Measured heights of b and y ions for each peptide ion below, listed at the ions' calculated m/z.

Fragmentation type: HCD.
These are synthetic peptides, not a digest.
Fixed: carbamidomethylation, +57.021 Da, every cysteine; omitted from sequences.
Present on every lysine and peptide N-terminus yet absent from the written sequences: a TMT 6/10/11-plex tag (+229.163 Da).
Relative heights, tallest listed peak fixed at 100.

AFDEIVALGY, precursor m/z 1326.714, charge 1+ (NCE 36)
301.207 15 b(1)
448.276 9 b(2)
563.303 69 b(3)
692.345 100 b(4)
805.429 47 b(5)
904.498 28 b(6)
975.535 14 b(7)
1088.619 1 b(8)

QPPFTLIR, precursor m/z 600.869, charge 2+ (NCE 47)
175.119 60 y(1)
288.203 7 y(2)
358.229 100 b(1)
373.732 1 y(6) 2+
401.287 6 y(3)
422.258 1 y(7) 2+
455.282 8 b(2)
502.335 8 y(4)
649.403 6 y(5)
699.403 11 b(4)
746.456 13 y(6)
800.450 7 b(5)
843.509 30 y(7)
913.534 2 b(6)

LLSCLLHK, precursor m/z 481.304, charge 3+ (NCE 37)
257.171 72 y(2) 2+
313.713 7 y(3) 2+
343.254 17 b(1)
370.255 1 y(4) 2+
376.276 85 y(1)
456.338 20 b(2)
493.786 2 y(6) 2+
513.335 100 y(2)
543.370 29 b(3)
550.328 2 y(7) 2+
626.419 24 y(3)
703.401 71 b(4)
739.503 4 y(4)
816.485 42 b(5)
929.569 16 b(6)
986.565 2 y(6)

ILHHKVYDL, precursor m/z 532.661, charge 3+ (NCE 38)
132.102 2 y(1)
247.129 6 y(2)
297.202 9 b(3) 2+
343.254 32 b(1)
365.732 43 b(4) 2+
410.192 2 y(3)
456.338 78 b(2)
502.292 16 y(6) 2+
544.361 23 b(5) 2+
570.822 4 y(7) 2+
593.397 100 b(3)
593.895 5 b(6) 2+
627.364 2 y(8) 2+
675.427 1 b(7) 2+
730.456 4 b(4)
732.940 2 b(8) 2+
866.518 15 y(5)
1003.577 6 y(6)

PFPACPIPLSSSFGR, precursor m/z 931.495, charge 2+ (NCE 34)
175.119 13 y(1)
232.140 4 y(2)
327.223 5 b(1)
379.209 4 y(3)
466.241 5 y(4)
474.291 100 b(2)
553.273 4 y(5)
571.344 3 b(3)
640.305 6 y(6)
642.381 17 b(4)
694.853 2 y(13) 2+
753.389 1 y(7)
802.412 28 b(5)
850.442 30 y(8)
963.526 1 y(9)
1012.549 27 b(7)
1060.579 26 y(10)
1220.609 7 y(11)
1222.686 3 b(9)
1291.646 5 y(12)
1309.718 2 b(10)
1388.699 44 y(13)
1535.767 5 y(14)
1687.872 4 b(14)

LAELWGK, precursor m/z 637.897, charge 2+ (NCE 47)
343.254 67 b(1)
376.276 23 y(1)
414.291 48 b(2)
433.297 51 y(2)
543.334 100 b(3)
619.377 31 y(3)
656.418 26 b(4)
732.461 10 y(4)
842.497 3 b(5)
861.503 3 y(5)
899.519 1 b(6)
932.540 5 y(6)

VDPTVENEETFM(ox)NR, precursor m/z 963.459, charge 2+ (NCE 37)
175.119 10 y(1)
289.162 4 y(2)
329.239 21 b(1)
444.266 100 b(2)
541.318 1 b(3)
642.366 8 b(4)
684.313 1 y(5)
741.434 10 b(5)
813.356 1 y(6)
870.477 9 b(6)
984.520 5 b(7)
1056.442 1 y(8)
1113.562 6 b(8)
1242.605 5 b(9)
1343.653 3 b(10)
1482.653 4 y(12)
1490.721 1 b(11)

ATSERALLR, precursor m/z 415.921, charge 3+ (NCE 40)
175.119 100 y(1)
288.203 19 y(2)
301.207 21 b(1)
314.716 11 y(5) 2+
379.238 2 y(6) 2+
387.719 37 b(5) 2+
401.287 18 y(3)
402.255 19 b(2)
422.754 7 y(7) 2+
423.238 16 b(6) 2+
472.324 35 y(4)
473.277 5 y(8) 2+
479.780 13 b(7) 2+
489.287 23 b(3)
536.322 6 b(8) 2+
618.330 14 b(4)
774.431 3 b(5)
845.468 1 b(6)
958.552 1 b(7)

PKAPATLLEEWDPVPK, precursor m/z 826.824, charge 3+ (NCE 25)
335.228 5 y(4) 2+
376.276 2 y(1)
392.742 1 y(5) 2+
473.328 36 y(2)
485.782 1 y(6) 2+
512.831 3 b(6) 2+
569.373 6 b(7) 2+
572.397 2 y(3)
625.915 12 b(8) 2+
669.450 57 y(4)
690.437 16 b(9) 2+
754.958 44 b(10) 2+
784.477 19 y(5)
847.998 18 b(11) 2+
905.511 100 b(12) 2+
954.038 5 b(13) 2+
970.556 9 y(6)
1003.572 18 b(14) 2+
1099.599 4 y(7)
1228.641 3 y(8)
1250.824 2 b(8)
1341.725 1 y(9)
1379.866 2 b(9)
1508.909 3 b(10)
1810.015 2 b(12)